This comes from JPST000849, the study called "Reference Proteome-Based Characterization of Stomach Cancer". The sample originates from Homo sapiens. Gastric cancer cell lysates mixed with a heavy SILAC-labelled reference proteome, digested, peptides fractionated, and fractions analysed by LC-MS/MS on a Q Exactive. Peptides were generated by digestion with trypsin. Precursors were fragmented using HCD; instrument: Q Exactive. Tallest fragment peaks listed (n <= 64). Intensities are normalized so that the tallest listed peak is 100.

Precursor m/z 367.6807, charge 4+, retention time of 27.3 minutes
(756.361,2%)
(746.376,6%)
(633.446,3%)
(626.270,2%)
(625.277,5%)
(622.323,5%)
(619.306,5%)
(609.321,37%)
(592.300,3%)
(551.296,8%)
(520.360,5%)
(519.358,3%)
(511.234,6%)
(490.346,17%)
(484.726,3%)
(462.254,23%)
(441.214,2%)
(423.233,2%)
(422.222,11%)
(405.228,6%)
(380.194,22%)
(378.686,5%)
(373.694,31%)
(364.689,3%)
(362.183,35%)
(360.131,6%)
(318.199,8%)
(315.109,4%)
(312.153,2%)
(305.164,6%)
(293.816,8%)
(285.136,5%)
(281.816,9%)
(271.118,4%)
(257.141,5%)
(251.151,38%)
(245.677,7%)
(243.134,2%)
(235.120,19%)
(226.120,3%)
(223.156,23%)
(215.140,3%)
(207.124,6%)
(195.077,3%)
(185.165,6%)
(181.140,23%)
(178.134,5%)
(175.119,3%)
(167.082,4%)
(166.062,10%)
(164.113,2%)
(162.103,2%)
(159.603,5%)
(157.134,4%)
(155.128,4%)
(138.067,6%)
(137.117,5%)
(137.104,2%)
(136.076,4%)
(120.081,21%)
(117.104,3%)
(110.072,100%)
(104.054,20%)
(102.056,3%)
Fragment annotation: 102.056 = Imm-E; 104.054 = Imm-M; 110.072 = Imm-H; 120.081 = Imm-F; 159.603 = y(2)^2+; 164.113 = y(1)-17; 181.140 = y(1); 207.124 = PH-28 internal; 215.140 = LE-28 internal; 223.156 = a(2); 235.120 = PH internal; 243.134 = LE internal; 251.151 = b(2); 257.141 = HF-28 internal; 281.816 = y(7)^3+; 285.136 = HF internal; 305.164 = y(5)^2+; 318.199 = y(2); 362.183 = b(3)-18; 364.689 = y(6)-18^2+; 373.694 = y(6)^2+; 380.194 = b(3); 405.228 = y(3); 422.222 = y(7)^2+; 462.254 = y(4); 511.234 = b(4); 592.300 = y(5)-17; 609.321 = y(5); 625.277 = b(5); 746.376 = y(6)
Shortlist:
1. HLEMNPHFGSHR(+6.02)	very strong
Modifications: a heavy SILAC label on R12
Elemental formula: C57[13C]6H92N22O17S
Monoisotopic mass: 1466.6933 Da
Explained intensity: 76%
Bonds covered: 10 of 11
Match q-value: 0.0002
Protein: ATP-dependent RNA helicase A (DHX9, Q08211)
Organism: Homo sapiens
Observed mass: 1466.694 Da
Order not fixed by the main ion series: H1-L2